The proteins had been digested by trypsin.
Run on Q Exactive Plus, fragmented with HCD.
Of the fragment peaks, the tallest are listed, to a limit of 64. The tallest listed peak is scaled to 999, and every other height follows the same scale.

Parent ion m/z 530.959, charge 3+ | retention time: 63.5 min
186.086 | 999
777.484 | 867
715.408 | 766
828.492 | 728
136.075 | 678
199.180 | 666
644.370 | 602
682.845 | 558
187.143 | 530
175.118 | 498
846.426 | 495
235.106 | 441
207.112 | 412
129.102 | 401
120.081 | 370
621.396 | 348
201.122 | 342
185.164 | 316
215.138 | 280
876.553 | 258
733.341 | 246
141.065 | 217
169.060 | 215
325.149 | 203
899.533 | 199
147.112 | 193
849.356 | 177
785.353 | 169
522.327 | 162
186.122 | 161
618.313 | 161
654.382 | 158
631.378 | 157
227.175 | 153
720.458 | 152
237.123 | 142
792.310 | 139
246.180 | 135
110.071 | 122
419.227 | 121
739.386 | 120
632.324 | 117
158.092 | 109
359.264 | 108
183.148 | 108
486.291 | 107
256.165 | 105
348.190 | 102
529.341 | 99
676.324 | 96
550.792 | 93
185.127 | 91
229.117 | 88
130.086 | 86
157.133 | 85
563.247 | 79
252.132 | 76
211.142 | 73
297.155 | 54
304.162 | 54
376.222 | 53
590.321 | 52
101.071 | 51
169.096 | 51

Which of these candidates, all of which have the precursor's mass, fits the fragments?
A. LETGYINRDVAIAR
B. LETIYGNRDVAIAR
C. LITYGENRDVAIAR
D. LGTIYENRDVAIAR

C; LITYGENRDVAIAR.

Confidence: 99%
Fragment ions: 136.075 = immonium Y, 158.092 = y(1)-NH3, 175.118 = y(1), 199.180 = a(2), 227.175 = b(2), 256.165 = internal-AIA, 529.341 = y(5), 550.792 = y(10)²⁺, 632.324 = y(11)²⁺, 644.370 = y(6), 682.845 = y(12)²⁺, 739.386 = y(13)²⁺